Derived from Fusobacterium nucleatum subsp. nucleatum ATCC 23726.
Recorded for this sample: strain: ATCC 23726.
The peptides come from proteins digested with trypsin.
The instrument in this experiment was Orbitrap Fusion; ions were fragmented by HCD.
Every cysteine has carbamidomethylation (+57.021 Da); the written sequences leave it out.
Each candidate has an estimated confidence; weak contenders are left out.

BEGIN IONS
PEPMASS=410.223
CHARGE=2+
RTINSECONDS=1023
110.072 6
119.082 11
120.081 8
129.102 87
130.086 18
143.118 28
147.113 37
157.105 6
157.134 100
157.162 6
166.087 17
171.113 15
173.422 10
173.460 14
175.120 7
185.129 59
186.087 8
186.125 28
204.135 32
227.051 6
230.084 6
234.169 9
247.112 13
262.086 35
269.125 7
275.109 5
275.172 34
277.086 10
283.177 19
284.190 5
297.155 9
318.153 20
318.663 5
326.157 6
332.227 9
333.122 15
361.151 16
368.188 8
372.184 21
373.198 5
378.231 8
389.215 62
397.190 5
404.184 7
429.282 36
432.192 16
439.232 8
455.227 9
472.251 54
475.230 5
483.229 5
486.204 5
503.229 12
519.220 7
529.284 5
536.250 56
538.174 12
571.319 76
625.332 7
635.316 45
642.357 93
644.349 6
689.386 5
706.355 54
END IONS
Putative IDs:
1. IAVM[Oxidation]NAGK (secure)
Mods: oxidation on M4
Molecular formula: C34H62N10O11S
Theoretical neutral mass: 818.4320 Da
Matched intensity: 64%
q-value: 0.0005
Precursor neutral mass: 818.431 Da
Order taken from the database: none
Annotation: {"y1-H2O": 129.10, "y1-NH3": 130.09, "y1": 147.11, "a2": 157.13, "b2": 185.13, "y2-H2O": 186.13, "y2": 204.14, "y3": 275.17, "internal M[Oxidation]NA": 333.12, "y4": 389.22, "internal AVM[Oxidation]N": 432.19, "y5-CH4SO": 472.25, "y5-NH3": 519.22, "y5": 536.25, "y6-CH4SO": 571.32, "y6": 635.32, "y7-CH4SO": 642.36, "y7": 706.36}